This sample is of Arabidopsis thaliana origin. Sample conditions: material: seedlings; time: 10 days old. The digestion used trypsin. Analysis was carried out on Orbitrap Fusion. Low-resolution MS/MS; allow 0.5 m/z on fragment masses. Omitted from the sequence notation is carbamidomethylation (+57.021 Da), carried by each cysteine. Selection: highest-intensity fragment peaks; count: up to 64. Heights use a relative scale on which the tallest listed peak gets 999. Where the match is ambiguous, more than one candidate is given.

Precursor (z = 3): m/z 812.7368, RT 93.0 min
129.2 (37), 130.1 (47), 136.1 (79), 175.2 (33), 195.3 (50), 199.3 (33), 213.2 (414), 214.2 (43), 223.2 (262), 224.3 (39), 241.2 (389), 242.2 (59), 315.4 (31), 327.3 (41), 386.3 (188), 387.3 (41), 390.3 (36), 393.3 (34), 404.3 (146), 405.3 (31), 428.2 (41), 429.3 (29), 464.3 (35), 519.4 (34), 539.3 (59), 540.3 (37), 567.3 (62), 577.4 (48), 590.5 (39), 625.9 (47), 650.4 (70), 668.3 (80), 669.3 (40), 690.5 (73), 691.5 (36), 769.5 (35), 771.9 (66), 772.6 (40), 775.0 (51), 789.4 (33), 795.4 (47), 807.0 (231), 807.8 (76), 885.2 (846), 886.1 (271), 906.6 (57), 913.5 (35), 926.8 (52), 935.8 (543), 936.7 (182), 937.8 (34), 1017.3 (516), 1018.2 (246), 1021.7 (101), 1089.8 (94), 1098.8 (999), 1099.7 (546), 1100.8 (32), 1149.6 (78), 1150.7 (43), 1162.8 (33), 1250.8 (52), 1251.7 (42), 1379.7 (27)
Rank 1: (+26.02)-LTYYTPEYETKDTDILAAFR [probable]
Modifications: an acetaldehyde adduct on the N-terminus; Theoretical neutral mass: 2435.1897 Da; Precursor mass error: -0.4 ppm; Matched intensity: 70%; Cleavages seen: 14 of 19; Measured neutral mass: 2435.189 Da; Residues whose order the peaks leave open: L1-T2, P6-E7, T13-I15, A18-F19
Peak labels:
imm(Y)	136.1
y1	175.2
a2	213.2
b2-H2O	223.2
b2	241.2
b3-H2O	386.3
b3-H2O M+1	387.3
y3	393.3
b3	404.3
b3 M+1	405.3
y4	464.3
a4	539.3
b4	567.3
y5	577.4
y11++	625.9
b5-H2O	650.4
b5	668.3
b5 M+1	669.3
y13++	771.9
precursor-H2O+++	807.0
y15++	885.2
y8	906.6
y16++	935.8
y17++	1017.3
y9	1021.7
y18-H2O++	1089.8
y18++	1098.8
y10	1149.6
y10 M+1	1150.7
y11	1250.8
y11 M+1	1251.7
y12	1379.7